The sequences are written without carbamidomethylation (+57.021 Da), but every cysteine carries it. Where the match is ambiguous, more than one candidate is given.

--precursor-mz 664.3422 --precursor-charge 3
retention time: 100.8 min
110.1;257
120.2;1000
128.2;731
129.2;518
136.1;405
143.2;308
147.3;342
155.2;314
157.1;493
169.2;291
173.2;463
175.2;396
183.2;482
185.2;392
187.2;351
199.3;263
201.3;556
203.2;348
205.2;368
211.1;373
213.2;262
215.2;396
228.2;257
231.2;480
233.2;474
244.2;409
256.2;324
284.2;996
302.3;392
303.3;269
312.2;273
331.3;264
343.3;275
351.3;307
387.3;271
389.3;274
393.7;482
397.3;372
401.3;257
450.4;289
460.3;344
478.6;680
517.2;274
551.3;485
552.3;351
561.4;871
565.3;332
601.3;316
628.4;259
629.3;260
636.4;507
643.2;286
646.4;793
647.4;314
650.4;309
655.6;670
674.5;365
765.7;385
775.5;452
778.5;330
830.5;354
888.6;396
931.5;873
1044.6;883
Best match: [Delta:H(2)C(2)]-FGAMTHDLGM[Oxidation]LTLPIGFK
Match confidence: 75%
Runners-up: [Delta:H(2)C(2)]-FGAM[Oxidation]THDLGMLTLPIGFK 5%
Matched peaks (top candidate):
| m/z | ion |
|---|---|
| 110.1 | imm H |
| 120.2 | imm F |
| 147.3 | y1 |
| 203.2 | a2 |
| 213.2 | b2-H2O |
| 231.2 | b2 |
| 302.3 | b3 |
| 351.3 | y3 |
| 393.7 | b7++ |
| 450.4 | b8++ |
| 561.4 | y5 |
| 643.2 | a6 |
| 674.5 | y6 |
| 775.5 | y7 |
| 888.6 | y8 |

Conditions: The analysed material came from Salmonella phage SPN3US. Cleavage enzyme: trypsin. Spectrometer: Orbitrap Fusion Lumos. Expect fragment mass errors of up to 0.5 m/z.